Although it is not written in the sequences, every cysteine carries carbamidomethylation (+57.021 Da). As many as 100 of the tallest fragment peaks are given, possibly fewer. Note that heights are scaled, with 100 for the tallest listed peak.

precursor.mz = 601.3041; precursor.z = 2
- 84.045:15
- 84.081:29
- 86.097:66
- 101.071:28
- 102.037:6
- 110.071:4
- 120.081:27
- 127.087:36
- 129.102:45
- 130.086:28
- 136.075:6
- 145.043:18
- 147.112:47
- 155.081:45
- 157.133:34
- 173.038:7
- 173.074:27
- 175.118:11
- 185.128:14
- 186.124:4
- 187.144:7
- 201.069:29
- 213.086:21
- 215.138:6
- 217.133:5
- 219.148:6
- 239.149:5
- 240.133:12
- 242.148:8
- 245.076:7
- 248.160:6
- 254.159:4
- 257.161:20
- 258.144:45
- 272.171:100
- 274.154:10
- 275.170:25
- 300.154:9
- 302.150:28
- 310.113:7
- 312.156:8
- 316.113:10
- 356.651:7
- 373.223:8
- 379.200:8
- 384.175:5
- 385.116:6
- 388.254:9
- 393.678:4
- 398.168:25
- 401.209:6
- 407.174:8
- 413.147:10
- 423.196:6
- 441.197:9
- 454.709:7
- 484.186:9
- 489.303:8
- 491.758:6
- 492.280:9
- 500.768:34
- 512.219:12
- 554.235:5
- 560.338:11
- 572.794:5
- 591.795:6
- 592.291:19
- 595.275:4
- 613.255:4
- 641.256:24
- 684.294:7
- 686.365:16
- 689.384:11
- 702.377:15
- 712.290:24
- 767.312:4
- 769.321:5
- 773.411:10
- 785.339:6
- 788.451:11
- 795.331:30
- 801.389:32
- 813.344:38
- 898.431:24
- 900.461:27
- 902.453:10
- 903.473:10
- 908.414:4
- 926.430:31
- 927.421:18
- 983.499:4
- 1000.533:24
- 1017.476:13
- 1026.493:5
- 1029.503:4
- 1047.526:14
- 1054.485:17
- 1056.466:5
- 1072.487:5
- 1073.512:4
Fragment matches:
K-NH3 immonium	84.08
L/I immonium	86.10
H immonium	110.07
F immonium	120.08
a2	127.09
y1-H2O	129.10
y1-NH3	130.09
y1	147.11
b2	155.08
y2	248.16
a3	274.15
b3	302.15
int(DGH)	310.11
y3	379.20
int(DGHL)	423.20
y4	492.28
y10(2+)	572.79
y6	686.37
y7	801.39
y8	900.46
y9	1047.53
Plausible peptides: {"GPFVDGHLMTK": 0.99}
PTMs: none; Elemental formula: C54H84N14O15S; Precursor error: -2.1 ppm; Cleavages seen: 9 of 10; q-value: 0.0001; Protein match: Small ribosomal subunit protein uS19 (rpsS, A0ABM5M3T6); Precursor neutral mass: 1200.594 Da; Residues whose order the peaks leave open: G6-H7

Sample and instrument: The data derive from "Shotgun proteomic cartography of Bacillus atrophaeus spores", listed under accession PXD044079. The sample was taken from Bacillus atrophaeus ATCC 9372. Digestion was done with trypsin. Instrument: Q Exactive HF.